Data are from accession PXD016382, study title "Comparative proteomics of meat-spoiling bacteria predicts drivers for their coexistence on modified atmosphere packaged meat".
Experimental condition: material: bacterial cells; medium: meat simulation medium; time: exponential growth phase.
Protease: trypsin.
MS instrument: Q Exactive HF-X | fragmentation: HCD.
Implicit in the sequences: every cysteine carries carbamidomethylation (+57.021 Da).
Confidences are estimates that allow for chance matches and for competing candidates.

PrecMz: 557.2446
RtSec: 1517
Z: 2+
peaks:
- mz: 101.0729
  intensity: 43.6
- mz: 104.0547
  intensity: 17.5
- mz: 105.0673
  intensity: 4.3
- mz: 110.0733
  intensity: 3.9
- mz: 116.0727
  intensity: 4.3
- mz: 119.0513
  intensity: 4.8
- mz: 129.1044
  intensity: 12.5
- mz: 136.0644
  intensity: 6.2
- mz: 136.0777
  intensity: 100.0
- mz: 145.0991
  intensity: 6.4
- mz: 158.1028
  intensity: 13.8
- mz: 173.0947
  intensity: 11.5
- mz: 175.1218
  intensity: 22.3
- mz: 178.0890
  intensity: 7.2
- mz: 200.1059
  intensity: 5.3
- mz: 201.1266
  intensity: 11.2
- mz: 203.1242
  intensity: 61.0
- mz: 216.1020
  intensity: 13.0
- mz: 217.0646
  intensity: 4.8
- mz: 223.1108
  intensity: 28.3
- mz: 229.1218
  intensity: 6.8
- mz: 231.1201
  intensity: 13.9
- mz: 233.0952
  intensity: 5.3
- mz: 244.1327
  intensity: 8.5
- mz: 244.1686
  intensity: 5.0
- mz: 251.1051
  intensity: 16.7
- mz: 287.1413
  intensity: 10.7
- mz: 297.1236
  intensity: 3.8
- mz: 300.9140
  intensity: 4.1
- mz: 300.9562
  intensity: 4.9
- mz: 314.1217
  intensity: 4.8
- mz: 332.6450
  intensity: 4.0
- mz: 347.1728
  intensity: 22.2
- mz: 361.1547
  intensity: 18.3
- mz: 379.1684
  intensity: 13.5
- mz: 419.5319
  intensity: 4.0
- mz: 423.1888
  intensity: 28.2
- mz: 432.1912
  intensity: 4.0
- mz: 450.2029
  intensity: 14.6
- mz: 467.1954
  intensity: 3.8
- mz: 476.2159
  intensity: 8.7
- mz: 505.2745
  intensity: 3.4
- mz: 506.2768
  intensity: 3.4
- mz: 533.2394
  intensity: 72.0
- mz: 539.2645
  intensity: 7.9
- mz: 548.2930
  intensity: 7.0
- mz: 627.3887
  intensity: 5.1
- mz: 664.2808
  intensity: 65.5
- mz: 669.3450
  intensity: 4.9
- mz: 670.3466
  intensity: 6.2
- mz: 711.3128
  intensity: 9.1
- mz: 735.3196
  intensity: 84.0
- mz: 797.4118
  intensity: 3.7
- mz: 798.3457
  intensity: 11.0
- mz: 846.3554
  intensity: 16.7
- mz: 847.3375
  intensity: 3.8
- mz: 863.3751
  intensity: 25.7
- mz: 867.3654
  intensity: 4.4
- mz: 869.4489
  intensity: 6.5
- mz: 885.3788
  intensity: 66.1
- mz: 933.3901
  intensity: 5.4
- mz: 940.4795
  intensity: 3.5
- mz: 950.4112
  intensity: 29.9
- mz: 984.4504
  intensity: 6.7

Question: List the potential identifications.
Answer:
* YSQAMGEGDR | firm, 99%

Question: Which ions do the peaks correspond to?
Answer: 101.0729 -> immonium Q; 104.0547 -> immonium M; 136.0777 -> immonium Y; 175.1218 -> y1+; 200.1059 -> int(QA); 216.1020 -> int(SQ); 223.1108 -> a2+; 233.0952 -> b2-H2O+; 251.1051 -> b2+; 287.1413 -> int(SQA); 332.6450 -> y6++; 347.1728 -> y3+; 361.1547 -> b3-H2O+; 379.1684 -> b3+; 423.1888 -> y8-H2O++; 432.1912 -> y8++; 450.2029 -> b4+; 467.1954 -> y9-NH3++; 476.2159 -> y4+; 533.2394 -> y5+; 664.2808 -> y6+; 735.3196 -> y7+; 846.3554 -> y8-NH3+; 863.3751 -> y8+; 933.3901 -> y9-NH3+; 950.4112 -> y9+

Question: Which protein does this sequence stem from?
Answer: Multidrug export protein MepA (CNY62_03685, A0A1D2LN53, Brochothrix thermosphacta), residues 78 to 87 (not unique: other genes encoding it, 1).